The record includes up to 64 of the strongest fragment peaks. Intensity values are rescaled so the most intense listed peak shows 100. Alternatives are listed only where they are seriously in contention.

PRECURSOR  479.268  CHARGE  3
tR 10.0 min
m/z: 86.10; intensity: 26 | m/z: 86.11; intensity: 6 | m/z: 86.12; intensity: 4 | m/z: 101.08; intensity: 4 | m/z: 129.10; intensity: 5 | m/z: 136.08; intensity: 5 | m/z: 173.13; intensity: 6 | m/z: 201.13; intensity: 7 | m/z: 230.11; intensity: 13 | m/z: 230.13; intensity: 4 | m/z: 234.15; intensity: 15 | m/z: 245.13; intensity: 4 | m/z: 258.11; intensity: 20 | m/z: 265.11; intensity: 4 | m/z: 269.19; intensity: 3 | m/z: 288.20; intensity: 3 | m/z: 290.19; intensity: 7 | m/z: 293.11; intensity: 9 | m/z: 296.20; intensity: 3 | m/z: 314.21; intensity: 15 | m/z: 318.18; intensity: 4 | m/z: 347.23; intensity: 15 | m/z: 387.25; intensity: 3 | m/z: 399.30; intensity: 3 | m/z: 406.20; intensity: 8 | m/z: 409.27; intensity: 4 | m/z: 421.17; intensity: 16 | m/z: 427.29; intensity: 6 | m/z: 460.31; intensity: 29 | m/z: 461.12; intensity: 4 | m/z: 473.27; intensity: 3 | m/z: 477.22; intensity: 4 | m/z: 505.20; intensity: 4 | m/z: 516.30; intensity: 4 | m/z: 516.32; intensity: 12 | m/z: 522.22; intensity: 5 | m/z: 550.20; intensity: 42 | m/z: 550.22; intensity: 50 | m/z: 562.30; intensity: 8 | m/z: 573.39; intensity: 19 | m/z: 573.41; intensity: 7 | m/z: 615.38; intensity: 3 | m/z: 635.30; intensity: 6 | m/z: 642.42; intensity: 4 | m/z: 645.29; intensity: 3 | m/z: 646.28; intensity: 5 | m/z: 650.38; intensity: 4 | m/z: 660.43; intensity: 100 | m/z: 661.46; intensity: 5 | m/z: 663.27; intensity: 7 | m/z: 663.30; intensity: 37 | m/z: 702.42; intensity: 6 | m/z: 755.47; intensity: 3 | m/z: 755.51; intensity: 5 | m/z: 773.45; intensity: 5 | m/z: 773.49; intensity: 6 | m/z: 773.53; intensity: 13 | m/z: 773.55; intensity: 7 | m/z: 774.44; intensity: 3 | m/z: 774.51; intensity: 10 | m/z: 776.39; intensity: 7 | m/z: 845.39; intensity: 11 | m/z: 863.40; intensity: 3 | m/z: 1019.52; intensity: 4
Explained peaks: a2 at 230.11; y2 at 234.15; b2 at 258.11; internal-EY at 293.11; internal-ILS at 314.21; y3 at 347.23; b3 at 421.17; internal-ILSL at 427.29; y4 at 460.31; prec-H2O^3 at 473.27; a4 at 522.22; b4 at 550.22; y5 at 573.39; a5 at 635.30; y6-H2O at 642.42; b5-H2O at 645.29; y6 at 660.43; b5 at 663.30; y7-H2O at 755.51; y7 at 773.53; b6 at 776.39; b7-H2O at 845.39; b7 at 863.40
Top candidate: (+57.02)-AEYEILSLLISK
ID confidence: 70%
Observed mass: 1434.782 Da

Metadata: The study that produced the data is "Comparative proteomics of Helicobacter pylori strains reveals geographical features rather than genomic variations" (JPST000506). The sample: organism: Helicobacter pylori. Proteolytic enzyme: trypsin.